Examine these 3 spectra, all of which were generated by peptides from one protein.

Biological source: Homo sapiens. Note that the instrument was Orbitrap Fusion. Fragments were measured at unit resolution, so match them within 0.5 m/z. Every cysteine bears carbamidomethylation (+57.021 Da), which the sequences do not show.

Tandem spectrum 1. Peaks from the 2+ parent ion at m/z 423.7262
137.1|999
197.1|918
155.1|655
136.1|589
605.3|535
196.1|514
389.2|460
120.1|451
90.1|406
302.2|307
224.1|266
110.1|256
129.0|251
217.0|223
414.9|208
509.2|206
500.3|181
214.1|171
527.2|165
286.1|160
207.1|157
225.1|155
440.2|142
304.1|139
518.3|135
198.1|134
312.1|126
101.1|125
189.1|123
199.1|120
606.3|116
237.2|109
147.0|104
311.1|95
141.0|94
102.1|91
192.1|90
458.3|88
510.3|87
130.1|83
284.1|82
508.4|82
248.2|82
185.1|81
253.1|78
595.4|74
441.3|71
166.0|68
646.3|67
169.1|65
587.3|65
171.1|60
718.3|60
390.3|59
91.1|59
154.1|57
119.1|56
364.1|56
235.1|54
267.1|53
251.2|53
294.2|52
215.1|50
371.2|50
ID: QLSESFK(+8.01) (99%)
Fragment ions: {"101.1": "a1", "120.1": "imm(F)", "137.1": "y1-H2O", "155.1": "y1", "214.1": "a2", "224.1": "b2-H2O", "284.1": "y2-H2O", "302.2": "y2", "311.1": "b3-H2O", "312.1": "b3-NH3", "371.2": "y3-H2O", "389.2": "y3", "390.3": "y3 isotope", "414.9": "precursor-H2O++", "440.2": "b4-H2O", "458.3": "b4", "500.3": "y4-H2O", "518.3": "y4", "527.2": "b5-H2O", "587.3": "y5-H2O", "605.3": "y5", "606.3": "y5 isotope", "718.3": "y6"}

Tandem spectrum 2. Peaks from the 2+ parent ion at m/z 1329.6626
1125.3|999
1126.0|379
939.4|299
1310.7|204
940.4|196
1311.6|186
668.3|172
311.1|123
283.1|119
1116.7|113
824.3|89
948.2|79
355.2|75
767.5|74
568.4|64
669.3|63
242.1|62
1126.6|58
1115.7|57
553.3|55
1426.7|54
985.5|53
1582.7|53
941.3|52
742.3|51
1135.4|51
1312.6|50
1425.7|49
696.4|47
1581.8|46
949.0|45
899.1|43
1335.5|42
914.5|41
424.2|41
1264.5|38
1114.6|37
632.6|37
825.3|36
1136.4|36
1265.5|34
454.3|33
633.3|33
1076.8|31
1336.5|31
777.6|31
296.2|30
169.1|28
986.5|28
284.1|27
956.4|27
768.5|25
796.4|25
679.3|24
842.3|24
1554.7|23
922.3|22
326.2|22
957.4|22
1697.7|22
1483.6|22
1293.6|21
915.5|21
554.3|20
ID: FYVPPTQEDGVDPVEAFAQNVLSK(+8.01) (99%)
Fragment ions: {"242.1": "y2", "283.1": "a2", "311.1": "b2", "355.2": "y3", "454.3": "y4", "568.4": "y5", "679.3": "y6-NH3", "696.4": "y6", "767.5": "y7", "768.5": "y7 isotope", "914.5": "y8", "915.5": "y8 isotope", "985.5": "y9", "986.5": "y9 isotope", "1076.8": "y20++", "1114.6": "y10", "1125.3": "y21++", "1293.6": "y12-NH3", "1310.7": "y12", "1311.6": "y12 isotope", "1425.7": "y13", "1426.7": "y13 isotope", "1581.8": "y15", "1582.7": "y15 isotope"}

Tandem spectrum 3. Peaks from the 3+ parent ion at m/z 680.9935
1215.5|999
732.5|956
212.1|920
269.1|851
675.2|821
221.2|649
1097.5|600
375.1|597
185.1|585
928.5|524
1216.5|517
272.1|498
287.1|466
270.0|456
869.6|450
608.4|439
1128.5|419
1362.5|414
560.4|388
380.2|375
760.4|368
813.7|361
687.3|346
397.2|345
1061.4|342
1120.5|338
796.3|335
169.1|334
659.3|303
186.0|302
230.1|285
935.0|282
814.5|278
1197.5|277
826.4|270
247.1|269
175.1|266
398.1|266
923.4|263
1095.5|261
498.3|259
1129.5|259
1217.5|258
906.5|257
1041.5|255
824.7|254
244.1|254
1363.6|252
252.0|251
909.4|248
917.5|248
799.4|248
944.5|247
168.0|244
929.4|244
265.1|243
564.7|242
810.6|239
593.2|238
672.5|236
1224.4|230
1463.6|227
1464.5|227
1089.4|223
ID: QGTQYTFSSIER(+10.01)EEYGK(+8.01) (99%)
Fragment ions: {"168.0": "b2-H2O", "212.1": "y2", "269.1": "b3-H2O", "287.1": "b3", "375.1": "y3", "397.2": "b4-H2O", "564.7": "y9++", "608.4": "y10++", "675.2": "precursor-H2O+++", "732.5": "y12++", "760.4": "b13-H2O++", "799.4": "y6", "813.7": "y13++", "826.4": "b7", "906.5": "b15-H2O++", "928.5": "y7 or y15++", "935.0": "b16-H2O++", "1041.5": "y8", "1095.5": "b10-H2O", "1128.5": "y9", "1129.5": "y9 isotope", "1215.5": "y10", "1216.5": "y10 isotope", "1362.5": "y11", "1363.6": "y11 isotope", "1463.6": "y12", "1464.5": "y12 isotope"}

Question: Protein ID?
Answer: FACT complex subunit SSRP1 (SSRP1, Q08945).

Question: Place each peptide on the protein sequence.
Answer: FYVPPTQEDGVDPVEAFAQNVLSK (165-188), QGTQYTFSSIEREEYGK (397-413), QLSESFK (655-661).

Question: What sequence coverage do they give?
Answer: A total of 48 of 709 residues (7%).